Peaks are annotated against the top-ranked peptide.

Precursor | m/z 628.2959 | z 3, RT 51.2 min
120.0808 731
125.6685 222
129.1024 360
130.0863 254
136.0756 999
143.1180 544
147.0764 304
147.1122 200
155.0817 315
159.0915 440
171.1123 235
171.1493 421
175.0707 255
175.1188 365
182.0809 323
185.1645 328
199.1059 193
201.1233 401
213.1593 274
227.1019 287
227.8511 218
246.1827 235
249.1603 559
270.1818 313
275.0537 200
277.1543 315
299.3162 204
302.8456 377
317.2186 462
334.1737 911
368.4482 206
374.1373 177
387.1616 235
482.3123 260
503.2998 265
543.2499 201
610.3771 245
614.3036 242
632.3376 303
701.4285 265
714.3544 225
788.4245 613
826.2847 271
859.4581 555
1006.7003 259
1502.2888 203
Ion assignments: 147.1122 is y1 | 246.1827 is y2 | 317.2186 is y3 | 503.2998 is y4 | 632.3376 is y5 | 788.4245 is y7 | 859.4581 is y8 | 175.0707 is b2 | 826.2847 is b9 | 129.1024 is y1-H2O | 130.0863 is y1-NH3 | 147.0764 is a2 | 270.1818 is int VVA | 387.1616 is int EWA | 159.0915 is imm W
Potential peptides: {"SSGSGTM[+15.9949]SDVVAGVEWAVK": "good"}
Formula: C79H127N21O30S
Mass error: -6.4 ppm
Intensity explained: 32%
Cleavages seen: 9 of 18
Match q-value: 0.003
Neutral mass: 1881.866 Da
Residues the ladder does not order: G3-D9, G13-V14

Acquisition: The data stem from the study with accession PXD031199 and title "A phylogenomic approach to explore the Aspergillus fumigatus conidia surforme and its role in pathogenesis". Trypsin shaving of 1e9 conidia for 5 min at 37 C, filtered, acidified, dried; nanoLC (C18, 90 min gradient) on Q Exactive HF, Top15 DDA, positive mode. Experimental condition: material: conidial surface peptides (trypsin shaving); medium: potato dextrose agar. The enzyme used for digestion was trypsin. The mass spectrometer used for acquisition was Q Exactive HF.